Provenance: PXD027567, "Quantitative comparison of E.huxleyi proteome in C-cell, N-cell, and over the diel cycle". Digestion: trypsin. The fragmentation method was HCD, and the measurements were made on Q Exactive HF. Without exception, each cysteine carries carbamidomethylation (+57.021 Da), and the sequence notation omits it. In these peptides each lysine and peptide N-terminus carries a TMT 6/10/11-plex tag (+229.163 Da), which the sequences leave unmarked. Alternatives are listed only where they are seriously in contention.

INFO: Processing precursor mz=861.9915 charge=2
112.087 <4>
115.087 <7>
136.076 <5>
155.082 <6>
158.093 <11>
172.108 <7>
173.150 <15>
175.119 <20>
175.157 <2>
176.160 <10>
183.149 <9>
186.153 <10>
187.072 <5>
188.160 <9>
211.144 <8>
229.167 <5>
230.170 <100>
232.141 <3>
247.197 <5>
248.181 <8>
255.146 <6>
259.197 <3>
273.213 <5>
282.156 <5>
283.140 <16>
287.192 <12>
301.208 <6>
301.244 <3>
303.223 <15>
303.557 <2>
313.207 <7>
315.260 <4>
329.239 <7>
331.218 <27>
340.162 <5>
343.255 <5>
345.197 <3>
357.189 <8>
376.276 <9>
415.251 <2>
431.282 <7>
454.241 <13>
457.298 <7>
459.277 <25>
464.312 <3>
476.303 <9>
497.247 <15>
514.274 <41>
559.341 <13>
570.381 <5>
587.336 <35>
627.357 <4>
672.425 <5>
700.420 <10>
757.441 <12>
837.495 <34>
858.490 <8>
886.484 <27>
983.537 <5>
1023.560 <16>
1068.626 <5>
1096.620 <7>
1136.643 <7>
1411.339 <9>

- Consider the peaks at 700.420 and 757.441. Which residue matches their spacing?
  A gap of 57.021 fits glycine (G), residue mass 57.021.

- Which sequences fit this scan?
  TQQLGEPLLPGQGR
Conf.: confident
Alternative assignments: nothing close

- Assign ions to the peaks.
  112.087: immonium R-NH3 | 155.082: internal-PG | 158.093: y(1)-NH3 | 175.119: y(1) | 183.149: internal-PL-CO | 187.072: internal-GE | 211.144: internal-PL | 230.170: whole tag | 232.141: y(2) | 283.140: internal-PGQ | 303.223: a(1) | 331.218: b(1) | 340.162: internal-PGQG | 431.282: a(2) | 459.277: b(2) | 497.247: y(5)-NH3 | 514.274: y(5) | 559.341: a(3) | 587.336: b(3) | 627.357: y(6) | 672.425: a(4) | 700.420: b(4) | 757.441: b(5) | 837.495: y(8) | 858.490: a(6) | 886.484: b(6) | 983.537: b(7) | 1023.560: y(10) | 1068.626: a(8) | 1096.620: b(8) | 1136.643: y(11)

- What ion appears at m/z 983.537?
  m/z 983.537 = b(7); the first 7 residues (TQQLGEP), charge 1+.

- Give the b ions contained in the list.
  b1, b2, b3, b4, b5, b6, b7 and b8.

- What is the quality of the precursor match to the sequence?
  The calculated value is m/z 861.9886, and the resulting error is +3.3 ppm.